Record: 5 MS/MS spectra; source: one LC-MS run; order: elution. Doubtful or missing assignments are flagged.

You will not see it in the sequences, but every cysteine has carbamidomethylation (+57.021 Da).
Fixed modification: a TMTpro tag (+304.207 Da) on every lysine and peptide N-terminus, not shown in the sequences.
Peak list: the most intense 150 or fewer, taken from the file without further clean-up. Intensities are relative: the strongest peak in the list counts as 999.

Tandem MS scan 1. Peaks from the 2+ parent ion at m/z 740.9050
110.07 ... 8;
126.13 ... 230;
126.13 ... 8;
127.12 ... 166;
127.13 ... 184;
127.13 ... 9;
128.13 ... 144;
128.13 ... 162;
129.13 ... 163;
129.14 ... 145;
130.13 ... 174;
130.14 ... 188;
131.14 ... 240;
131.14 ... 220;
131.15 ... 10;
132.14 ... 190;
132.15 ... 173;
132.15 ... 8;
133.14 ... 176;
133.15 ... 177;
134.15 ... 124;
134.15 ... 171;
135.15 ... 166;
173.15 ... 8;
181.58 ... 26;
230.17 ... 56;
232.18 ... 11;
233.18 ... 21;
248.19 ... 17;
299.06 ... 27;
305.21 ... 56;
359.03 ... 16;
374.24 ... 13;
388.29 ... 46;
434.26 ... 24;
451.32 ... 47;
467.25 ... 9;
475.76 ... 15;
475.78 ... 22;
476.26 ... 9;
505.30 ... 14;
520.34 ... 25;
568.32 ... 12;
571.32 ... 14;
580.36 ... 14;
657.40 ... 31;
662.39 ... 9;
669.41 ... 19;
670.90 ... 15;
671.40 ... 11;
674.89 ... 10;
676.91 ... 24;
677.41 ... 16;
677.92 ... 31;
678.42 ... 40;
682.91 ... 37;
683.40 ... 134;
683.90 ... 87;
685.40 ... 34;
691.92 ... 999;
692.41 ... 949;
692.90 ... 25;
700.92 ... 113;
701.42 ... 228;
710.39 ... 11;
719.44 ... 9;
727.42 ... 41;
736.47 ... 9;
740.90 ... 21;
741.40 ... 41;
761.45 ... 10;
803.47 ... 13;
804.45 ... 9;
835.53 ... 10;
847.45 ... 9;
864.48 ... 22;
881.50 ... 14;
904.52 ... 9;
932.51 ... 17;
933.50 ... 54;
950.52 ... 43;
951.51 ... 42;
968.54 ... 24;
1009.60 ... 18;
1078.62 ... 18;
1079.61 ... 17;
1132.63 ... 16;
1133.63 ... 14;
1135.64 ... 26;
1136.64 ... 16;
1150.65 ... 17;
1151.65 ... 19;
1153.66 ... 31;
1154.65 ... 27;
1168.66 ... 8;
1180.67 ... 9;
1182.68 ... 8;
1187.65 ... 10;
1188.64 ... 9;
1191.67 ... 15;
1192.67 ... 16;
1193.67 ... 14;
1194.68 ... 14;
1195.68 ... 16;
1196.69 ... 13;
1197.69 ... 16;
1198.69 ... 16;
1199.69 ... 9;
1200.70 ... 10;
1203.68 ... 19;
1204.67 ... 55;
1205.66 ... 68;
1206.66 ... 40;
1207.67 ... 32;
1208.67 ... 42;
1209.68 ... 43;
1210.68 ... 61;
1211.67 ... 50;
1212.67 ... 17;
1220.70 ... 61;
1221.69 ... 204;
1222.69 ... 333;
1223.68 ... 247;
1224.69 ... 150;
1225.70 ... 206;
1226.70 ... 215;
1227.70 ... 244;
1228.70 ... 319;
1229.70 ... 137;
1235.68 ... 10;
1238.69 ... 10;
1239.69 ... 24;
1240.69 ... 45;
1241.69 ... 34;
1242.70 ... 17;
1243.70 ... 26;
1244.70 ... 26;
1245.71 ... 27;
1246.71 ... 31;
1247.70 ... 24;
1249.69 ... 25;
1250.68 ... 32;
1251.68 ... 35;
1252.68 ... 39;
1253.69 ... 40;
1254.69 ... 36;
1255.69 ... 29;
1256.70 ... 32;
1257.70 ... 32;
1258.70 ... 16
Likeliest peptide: S[+79.9663]SSVREK - good
Chemical formula: C47[13C]14H108N13[15N]4O22P | Calculated mass: 1479.7944 Da | Intensity explained: 51% | Bond coverage: 5 of 6 | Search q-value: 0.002 | Protein's organism: Plasmodium falciparum | Stretches of unproven order: none
What each peak is:
126.13	tag reporter
126.13	tag reporter
127.12	tag reporter
127.13	tag reporter
127.13	tag reporter
128.13	tag reporter
128.13	tag reporter
129.13	tag reporter
129.14	tag reporter
130.13	tag reporter
130.14	tag reporter
131.14	tag reporter
131.14	tag reporter
131.15	tag reporter
132.14	tag reporter
132.15	tag reporter
132.15	tag reporter
133.14	tag reporter
133.15	tag reporter
134.15	tag reporter
134.15	tag reporter
135.15	tag reporter
305.21	intact tag
451.32	y1
505.30	y6^2+
580.36	y2
691.92	precursor-H3PO4^2+
692.41	precursor-H3PO4^2+ isotope
719.44	y3-NH3
736.47	y3
740.90	precursor^2+
803.47	b5-H3PO4
835.53	y4
932.51	b6-H3PO4
1009.60	y6

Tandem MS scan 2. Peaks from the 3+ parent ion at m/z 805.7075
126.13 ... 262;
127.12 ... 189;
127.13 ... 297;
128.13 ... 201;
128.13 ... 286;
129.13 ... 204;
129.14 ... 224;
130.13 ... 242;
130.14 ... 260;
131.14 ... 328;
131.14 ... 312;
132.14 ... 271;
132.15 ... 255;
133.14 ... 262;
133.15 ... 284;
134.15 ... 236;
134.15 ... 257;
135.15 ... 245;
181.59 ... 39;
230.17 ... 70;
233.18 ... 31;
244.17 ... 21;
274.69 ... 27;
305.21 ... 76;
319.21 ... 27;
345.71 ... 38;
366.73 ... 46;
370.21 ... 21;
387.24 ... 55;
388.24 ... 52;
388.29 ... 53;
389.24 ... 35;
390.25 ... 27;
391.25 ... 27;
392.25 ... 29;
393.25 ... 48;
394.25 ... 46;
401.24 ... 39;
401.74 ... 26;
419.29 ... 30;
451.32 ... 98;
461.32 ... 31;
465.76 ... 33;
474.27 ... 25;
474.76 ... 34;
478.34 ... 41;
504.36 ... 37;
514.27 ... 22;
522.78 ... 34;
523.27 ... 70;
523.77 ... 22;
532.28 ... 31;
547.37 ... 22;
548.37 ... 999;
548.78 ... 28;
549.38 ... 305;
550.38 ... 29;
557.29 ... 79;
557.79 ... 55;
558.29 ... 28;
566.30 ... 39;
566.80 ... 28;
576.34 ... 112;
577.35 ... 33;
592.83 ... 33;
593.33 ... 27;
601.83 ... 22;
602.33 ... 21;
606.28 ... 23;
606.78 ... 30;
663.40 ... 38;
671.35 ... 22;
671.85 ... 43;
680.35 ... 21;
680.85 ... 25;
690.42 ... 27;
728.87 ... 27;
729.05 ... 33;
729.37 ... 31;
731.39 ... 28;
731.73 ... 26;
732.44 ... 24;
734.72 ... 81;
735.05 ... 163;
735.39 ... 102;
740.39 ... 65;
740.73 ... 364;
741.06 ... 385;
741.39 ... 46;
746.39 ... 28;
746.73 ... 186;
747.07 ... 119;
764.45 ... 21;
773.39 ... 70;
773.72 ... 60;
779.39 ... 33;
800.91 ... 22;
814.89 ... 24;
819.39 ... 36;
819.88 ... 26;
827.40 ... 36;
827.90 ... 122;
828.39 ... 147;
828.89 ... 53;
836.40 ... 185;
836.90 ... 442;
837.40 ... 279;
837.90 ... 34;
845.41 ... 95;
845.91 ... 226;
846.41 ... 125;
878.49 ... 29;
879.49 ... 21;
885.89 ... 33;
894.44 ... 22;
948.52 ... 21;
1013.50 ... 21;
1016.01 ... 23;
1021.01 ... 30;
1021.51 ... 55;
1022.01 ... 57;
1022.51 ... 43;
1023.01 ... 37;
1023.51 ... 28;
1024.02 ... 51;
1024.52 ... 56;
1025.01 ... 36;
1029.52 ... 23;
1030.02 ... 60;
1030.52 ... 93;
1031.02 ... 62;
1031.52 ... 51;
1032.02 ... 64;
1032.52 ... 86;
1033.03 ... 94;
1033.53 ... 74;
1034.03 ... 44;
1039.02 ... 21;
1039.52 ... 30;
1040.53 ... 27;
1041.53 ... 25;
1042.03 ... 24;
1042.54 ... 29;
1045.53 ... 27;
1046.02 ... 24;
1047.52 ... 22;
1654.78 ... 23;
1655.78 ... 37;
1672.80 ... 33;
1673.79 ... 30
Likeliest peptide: RDRS[+79.9663]ENS[+79.9663]VENTDPK - good
Chemical formula: C80[13C]14H159N25[15N]4O40P2 | Calculated mass: 2414.1125 Da | Intensity explained: 50% | Bond coverage: 8 of 13 | Protein's organism: Plasmodium falciparum | Stretches of unproven order: S4-E9
What each peak is:
126.13	tag reporter
127.12	tag reporter
127.13	tag reporter
128.13	tag reporter
128.13	tag reporter
129.13	tag reporter
129.14	tag reporter
130.13	tag reporter
130.14	tag reporter
131.14	tag reporter
131.14	tag reporter
132.14	tag reporter
132.15	tag reporter
133.14	tag reporter
133.15	tag reporter
134.15	tag reporter
134.15	tag reporter
135.15	tag reporter
274.69	y2^2+
305.21	intact tag
366.73	b3^2+
401.24	b4-H3PO4^2+
401.74	b4-H3PO4^2+ isotope
451.32	y1
461.32	b1
465.76	b5-H3PO4^2+
522.78	b6-H3PO4^2+
548.37	y2
549.38	y2 isotope
550.38	y2 2nd isotope
576.34	b2
577.35	b2 isotope
606.28	b7-H3PO4^2+
606.78	b7-H3PO4^2+ isotope
663.40	y3
732.44	b3
764.45	y4
878.49	y5
879.49	y5 isotope

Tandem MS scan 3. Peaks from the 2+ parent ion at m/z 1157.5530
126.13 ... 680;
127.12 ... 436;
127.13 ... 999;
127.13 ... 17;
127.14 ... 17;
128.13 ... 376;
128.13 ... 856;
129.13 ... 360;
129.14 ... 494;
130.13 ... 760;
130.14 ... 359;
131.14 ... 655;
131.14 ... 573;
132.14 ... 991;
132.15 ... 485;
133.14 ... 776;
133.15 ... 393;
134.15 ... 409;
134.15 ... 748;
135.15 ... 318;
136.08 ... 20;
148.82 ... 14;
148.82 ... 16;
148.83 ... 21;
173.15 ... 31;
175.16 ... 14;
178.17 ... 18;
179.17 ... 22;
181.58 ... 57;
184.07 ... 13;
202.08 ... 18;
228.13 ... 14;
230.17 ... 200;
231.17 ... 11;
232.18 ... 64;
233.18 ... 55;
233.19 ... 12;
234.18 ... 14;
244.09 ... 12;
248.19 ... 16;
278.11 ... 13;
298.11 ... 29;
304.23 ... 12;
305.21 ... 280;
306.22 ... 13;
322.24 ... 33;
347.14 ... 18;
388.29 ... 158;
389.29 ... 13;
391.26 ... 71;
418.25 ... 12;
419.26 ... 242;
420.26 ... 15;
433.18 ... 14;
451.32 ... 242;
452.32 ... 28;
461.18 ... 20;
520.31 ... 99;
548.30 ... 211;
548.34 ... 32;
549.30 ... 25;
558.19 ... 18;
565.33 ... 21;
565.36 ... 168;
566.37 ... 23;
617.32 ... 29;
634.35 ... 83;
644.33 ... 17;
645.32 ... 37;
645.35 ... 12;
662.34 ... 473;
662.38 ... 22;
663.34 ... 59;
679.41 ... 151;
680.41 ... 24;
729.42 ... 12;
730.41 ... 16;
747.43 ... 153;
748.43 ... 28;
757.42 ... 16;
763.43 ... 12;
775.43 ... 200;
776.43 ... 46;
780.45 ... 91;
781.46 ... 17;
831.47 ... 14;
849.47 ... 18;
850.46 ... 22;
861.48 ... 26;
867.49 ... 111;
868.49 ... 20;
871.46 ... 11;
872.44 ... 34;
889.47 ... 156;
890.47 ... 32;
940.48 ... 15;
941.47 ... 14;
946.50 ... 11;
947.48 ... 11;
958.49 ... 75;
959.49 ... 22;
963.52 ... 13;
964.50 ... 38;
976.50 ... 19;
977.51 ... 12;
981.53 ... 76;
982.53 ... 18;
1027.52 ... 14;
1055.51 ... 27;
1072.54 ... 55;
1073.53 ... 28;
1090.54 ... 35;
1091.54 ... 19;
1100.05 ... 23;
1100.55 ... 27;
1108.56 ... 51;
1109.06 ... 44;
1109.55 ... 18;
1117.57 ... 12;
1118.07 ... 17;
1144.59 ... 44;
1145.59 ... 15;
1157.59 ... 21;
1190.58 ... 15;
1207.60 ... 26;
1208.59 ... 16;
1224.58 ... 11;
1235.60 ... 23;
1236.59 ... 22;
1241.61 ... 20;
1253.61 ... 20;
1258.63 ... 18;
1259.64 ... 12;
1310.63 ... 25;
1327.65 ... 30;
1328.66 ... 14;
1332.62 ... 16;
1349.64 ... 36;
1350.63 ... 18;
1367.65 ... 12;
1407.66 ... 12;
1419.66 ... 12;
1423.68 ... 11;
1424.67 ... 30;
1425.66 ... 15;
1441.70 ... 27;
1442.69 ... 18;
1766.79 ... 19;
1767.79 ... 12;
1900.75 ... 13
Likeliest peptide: NENINS[+79.9663]NYNSTNNK - firm
Chemical formula: C80[13C]14H151N24[15N]4O37P | Calculated mass: 2313.0884 Da | Intensity explained: 91% | Bond coverage: 13 of 13 | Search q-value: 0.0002 | Protein's organism: Plasmodium falciparum | Stretches of unproven order: none
What each peak is:
126.13	tag reporter
127.12	tag reporter
127.13	tag reporter
127.13	tag reporter
127.14	tag reporter
128.13	tag reporter
128.13	tag reporter
129.13	tag reporter
129.14	tag reporter
130.13	tag reporter
130.14	tag reporter
131.14	tag reporter
131.14	tag reporter
132.14	tag reporter
132.15	tag reporter
133.14	tag reporter
133.15	tag reporter
134.15	tag reporter
134.15	tag reporter
135.15	tag reporter
136.08	imm Y
184.07	int. NS-H2O
202.08	int. NS
228.13	int. NI
244.09	int. EN
278.11	int. NY
305.21	intact tag
306.22	intact tag isotope
391.26	a1
419.26	b1
420.26	b1 isotope
451.32	y1
452.32	y1 isotope
520.31	a2
548.30	b2
548.34	y2-NH3
549.30	b2 isotope
565.36	y2
566.37	y2 isotope
634.35	a3
644.33	b3-H2O
645.32	b3-NH3
662.34	b3
662.38	y3-NH3
663.34	b3 isotope
679.41	y3
680.41	y3 isotope
747.43	a4
748.43	a4 isotope
757.42	b4-H2O
763.43	y4-NH3
775.43	b4
776.43	b4 isotope
780.45	y4
781.46	y4 isotope
849.47	y5-H2O
850.46	y5-NH3
861.48	a5
867.49	y5
868.49	y5 isotope
871.46	b5-H2O
872.44	b5-NH3
889.47	b5
890.47	b5 isotope
958.49	b6-H3PO4
959.49	b6-H3PO4 isotope
963.52	y6-H2O
964.50	y6-NH3
981.53	y6
982.53	y6 isotope
1072.54	b7-H3PO4
1073.53	b7-H3PO4 isotope
1108.56	precursor-H3PO4^2+
1109.06	precursor-H3PO4^2+ isotope
1144.59	y7
1145.59	y7 isotope
1235.60	b8-H3PO4
1236.59	b8-H3PO4 isotope
1241.61	y8-NH3
1258.63	y8
1259.64	y8 isotope
1327.65	y9-H3PO4
1328.66	y9-H3PO4 isotope
1349.64	b9-H3PO4
1441.70	y10-H3PO4
1442.69	y10-H3PO4 isotope
1766.79	y12
1767.79	y12 isotope

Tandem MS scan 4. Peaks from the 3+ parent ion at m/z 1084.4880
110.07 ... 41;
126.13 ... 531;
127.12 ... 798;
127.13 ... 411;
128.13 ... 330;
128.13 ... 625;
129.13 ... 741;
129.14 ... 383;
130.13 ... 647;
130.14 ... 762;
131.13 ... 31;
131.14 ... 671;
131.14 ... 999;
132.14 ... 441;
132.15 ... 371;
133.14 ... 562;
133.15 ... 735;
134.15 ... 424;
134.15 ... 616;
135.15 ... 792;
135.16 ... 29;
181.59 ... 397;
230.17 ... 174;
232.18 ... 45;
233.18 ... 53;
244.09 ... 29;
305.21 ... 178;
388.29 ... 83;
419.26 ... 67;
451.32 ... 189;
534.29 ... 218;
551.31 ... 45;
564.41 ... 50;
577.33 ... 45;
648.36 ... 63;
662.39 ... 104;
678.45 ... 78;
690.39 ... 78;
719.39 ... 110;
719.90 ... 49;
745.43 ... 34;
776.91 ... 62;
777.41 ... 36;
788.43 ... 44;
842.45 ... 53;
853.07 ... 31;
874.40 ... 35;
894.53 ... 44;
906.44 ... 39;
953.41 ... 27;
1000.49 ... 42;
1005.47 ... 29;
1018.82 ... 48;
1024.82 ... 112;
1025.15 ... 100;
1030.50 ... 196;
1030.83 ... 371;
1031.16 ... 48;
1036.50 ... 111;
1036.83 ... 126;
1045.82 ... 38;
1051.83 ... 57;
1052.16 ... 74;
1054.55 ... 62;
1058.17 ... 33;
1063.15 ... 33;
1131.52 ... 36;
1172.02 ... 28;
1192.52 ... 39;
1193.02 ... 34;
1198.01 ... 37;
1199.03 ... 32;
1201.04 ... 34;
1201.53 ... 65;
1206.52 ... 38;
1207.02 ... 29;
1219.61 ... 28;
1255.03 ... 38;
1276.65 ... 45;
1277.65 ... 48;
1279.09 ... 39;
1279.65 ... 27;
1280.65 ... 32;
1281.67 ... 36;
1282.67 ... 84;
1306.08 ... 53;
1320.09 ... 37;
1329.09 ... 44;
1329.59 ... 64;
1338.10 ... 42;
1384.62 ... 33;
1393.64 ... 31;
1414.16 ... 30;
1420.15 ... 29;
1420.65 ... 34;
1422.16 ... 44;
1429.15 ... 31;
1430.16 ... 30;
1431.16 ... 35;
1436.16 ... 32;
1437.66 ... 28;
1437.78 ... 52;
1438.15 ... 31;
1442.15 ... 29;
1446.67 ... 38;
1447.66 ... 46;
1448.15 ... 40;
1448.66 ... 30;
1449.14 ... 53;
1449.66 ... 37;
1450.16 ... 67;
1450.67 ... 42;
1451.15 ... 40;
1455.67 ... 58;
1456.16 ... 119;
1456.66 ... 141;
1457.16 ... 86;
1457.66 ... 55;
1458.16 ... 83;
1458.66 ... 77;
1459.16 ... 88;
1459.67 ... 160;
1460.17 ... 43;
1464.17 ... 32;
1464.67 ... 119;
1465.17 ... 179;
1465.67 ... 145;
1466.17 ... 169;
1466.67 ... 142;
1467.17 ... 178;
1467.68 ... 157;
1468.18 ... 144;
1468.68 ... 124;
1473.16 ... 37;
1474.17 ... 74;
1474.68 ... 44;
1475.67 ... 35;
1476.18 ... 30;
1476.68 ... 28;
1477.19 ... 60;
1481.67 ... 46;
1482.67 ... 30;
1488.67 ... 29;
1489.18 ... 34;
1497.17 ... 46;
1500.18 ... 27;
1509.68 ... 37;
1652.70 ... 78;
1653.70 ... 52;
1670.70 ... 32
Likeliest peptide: NDRM[+15.9949]S[+79.9663]CEYNEDRNICSENLK - good; else NDRM[+15.9949]SCEY[+79.9663]NEDRNICSENLK - speculative
The peaks do not settle the modification site.
Chemical formula: C115[13C]14H210N35[15N]4O50PS3 | Calculated mass: 3250.4340 Da | Intensity explained: 63% | Bond coverage: 10 of 19 | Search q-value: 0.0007 | Protein's organism: Plasmodium falciparum | Stretches of unproven order: M4-E10, R12-I14, S16-E17
What each peak is, assuming the first:
126.13	tag reporter
127.12	tag reporter
127.13	tag reporter
128.13	tag reporter
128.13	tag reporter
129.13	tag reporter
129.14	tag reporter
130.13	tag reporter
130.14	tag reporter
131.13	tag reporter
131.14	tag reporter
131.14	tag reporter
132.14	tag reporter
132.15	tag reporter
133.14	tag reporter
133.15	tag reporter
134.15	tag reporter
134.15	tag reporter
135.15	tag reporter
135.16	tag reporter
305.21	intact tag
419.26	b1
451.32	y1
534.29	b2
564.41	y2
662.39	a3
678.45	y3
690.39	b3
719.39	y9^2+
719.90	y9^2+ isotope
776.91	y10^2+
777.41	y10^2+ isotope
894.53	y5
906.44	b5-H3PO4
1051.83	precursor-H3PO4^3+
1052.16	precursor-H3PO4^3+ isotope
1054.55	y6
1063.15	precursor-CH4SO^3+
1437.78	y9

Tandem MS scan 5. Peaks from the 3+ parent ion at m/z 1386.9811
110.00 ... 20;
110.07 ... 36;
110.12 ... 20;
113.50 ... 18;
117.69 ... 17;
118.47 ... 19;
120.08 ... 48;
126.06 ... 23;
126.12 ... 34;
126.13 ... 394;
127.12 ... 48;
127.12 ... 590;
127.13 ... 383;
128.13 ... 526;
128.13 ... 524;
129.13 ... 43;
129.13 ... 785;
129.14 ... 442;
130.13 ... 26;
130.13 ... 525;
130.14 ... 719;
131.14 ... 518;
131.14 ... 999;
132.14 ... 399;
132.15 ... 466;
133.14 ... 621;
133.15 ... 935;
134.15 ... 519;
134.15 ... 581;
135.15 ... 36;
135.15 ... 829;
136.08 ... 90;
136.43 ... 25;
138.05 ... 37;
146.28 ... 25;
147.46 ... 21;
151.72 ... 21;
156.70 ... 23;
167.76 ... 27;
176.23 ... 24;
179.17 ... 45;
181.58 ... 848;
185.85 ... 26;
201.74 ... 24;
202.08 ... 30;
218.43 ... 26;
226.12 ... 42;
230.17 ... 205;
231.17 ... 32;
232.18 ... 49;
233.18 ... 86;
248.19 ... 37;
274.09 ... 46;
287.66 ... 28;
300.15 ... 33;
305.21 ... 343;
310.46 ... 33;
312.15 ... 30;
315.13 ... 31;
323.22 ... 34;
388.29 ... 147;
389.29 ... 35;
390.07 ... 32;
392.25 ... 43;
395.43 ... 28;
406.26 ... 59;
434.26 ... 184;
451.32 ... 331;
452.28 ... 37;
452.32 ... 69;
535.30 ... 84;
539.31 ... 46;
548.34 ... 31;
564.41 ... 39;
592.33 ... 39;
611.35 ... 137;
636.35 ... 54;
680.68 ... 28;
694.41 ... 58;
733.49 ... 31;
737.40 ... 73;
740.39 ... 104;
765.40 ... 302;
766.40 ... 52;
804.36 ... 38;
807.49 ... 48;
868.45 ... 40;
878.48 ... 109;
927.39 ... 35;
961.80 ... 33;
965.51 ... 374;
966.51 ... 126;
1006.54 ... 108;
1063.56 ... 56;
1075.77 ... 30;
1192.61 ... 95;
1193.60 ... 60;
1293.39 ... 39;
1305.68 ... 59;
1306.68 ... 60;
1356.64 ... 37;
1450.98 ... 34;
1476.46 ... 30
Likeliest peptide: ETTEIQGEIMGETKS[+79.9663]S[+79.9663]IEADFEPQECK - tentative; else ETTEIQGEIMGET[+79.9663]KSS[+79.9663]IEADFEPQECK - speculative; else ETTEIQGEIMGET[+79.9663]KS[+79.9663]SIEADFEPQECK - speculative
The peaks do not settle the modification site.
Protein's organism: Plasmodium falciparum
What each peak is, assuming the first:
120.08	imm F
126.12	tag reporter
126.13	tag reporter
127.12	tag reporter
127.12	tag reporter
127.13	tag reporter
128.13	tag reporter
128.13	tag reporter
129.13	tag reporter
129.13	tag reporter
129.14	tag reporter
130.13	tag reporter
130.13	tag reporter
130.14	tag reporter
131.14	tag reporter
131.14	tag reporter
132.14	tag reporter
132.15	tag reporter
133.14	tag reporter
133.15	tag reporter
134.15	tag reporter
134.15	tag reporter
135.15	tag reporter
135.15	tag reporter
300.15	int. GEI
305.21	intact tag
315.13	int. QGE
406.26	a1
434.26	b1
451.32	y1
452.32	y1 isotope
535.30	b2
611.35	y2
636.35	b3
737.40	a4
740.39	y3
765.40	b4
766.40	b4 isotope
868.45	y4
878.48	b5
965.51	y5
966.51	y5 isotope
1006.54	b6
1063.56	b7
1192.61	b8
1193.60	b8 isotope
1305.68	b9
1306.68	b9 isotope
1356.64	y8

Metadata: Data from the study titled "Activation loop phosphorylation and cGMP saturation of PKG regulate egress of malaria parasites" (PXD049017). The sample derives from Plasmodium falciparum 3D7. Saponin-lysed schizonts, urea extraction, LysC/trypsin digestion, TMTpro 18-plex labelling, SMOAC (TiO2 and Fe-NTA) phosphopeptide enrichment, high-pH reversed-phase fractionation; nanoLC on 50 cm EASY-Spray column, Orbitrap DDA with HCD MS2 and SPS MS3. Conditions of this sample: strain: 3D7; material: schizonts; treatment: compound 2 for 2 h then washout for 15 min; extract: phosphopeptides (SMOAC TiO2 and Fe-NTA), high pH reversed-phase fraction; tmt mix: PKG-GFP control, pkg T695A and pkg T695E lines (rapamycin treated), 3 biological x 2 technical replicates; fraction: 4. Proteins were subjected to digestion with trypsin. For these measurements the instrument was Orbitrap Eclipse and fragmentation was done by HCD.